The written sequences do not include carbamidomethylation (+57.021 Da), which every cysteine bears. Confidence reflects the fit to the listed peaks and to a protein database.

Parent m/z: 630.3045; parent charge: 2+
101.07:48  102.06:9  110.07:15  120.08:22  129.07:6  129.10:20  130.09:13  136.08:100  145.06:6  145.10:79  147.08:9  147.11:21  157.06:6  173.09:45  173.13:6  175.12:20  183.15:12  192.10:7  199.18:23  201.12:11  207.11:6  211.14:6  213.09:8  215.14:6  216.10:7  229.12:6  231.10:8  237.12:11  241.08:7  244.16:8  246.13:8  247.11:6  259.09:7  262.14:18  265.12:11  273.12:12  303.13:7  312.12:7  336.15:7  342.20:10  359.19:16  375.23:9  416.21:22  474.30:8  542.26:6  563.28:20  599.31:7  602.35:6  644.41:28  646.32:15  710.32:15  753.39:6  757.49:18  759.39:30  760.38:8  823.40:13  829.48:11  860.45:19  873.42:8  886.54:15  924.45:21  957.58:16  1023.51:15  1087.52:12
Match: TAYTIM(ox)FGPDK (confident, 99%)
PTMs: oxidation on M6 | Elemental formula: C57H86N12O18S | Monoisotopic mass: 1258.5904 Da | Error: +3.2 ppm | Matched intensity: 54% | Backbone bonds with an ion: 9 of 10 | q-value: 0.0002 | Taxon: Caenorhabditis elegans | Neutral mass: 1258.594 Da | Residues whose order the peaks leave open: T1-A2
Peak labels: 136.08 -> immonium Y, 145.10 -> a2, 173.09 -> b2, 416.21 -> y4, 120.08 -> immonium F, 924.45 -> y8, 147.11 -> y1, 129.10 -> y1-H2O, 563.28 -> y5, 860.45 -> y8-CH4SO, 262.14 -> y2, 359.19 -> y3, 1023.51 -> y9-CH4SO, 646.32 -> y6-CH4SO, 710.32 -> y6, 130.09 -> y1-NH3, 823.40 -> y7, 1087.52 -> y9, 265.12 -> int(YT), 237.12 -> int(YT-CO), 213.09 -> int(PD), 336.15 -> b3, 215.14 -> int(TI), 247.11 -> int(YT-H2O)
Probably co-isolated: SSQAELGLVTVR, charge 2, m/z 630.35; its peaks: 175.12 -> y1, 303.13 -> b3, 375.23 -> y3, 474.30 -> y4, 644.41 -> y6, 757.49 -> y7, 886.54 -> y8, 957.58 -> y9

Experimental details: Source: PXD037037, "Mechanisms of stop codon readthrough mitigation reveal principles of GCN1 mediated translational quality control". Organisms in this study: Caenorhabditis elegans and Homo sapiens. The digest was prepared with trypsin. Run on Q Exactive HF, fragmented with HCD.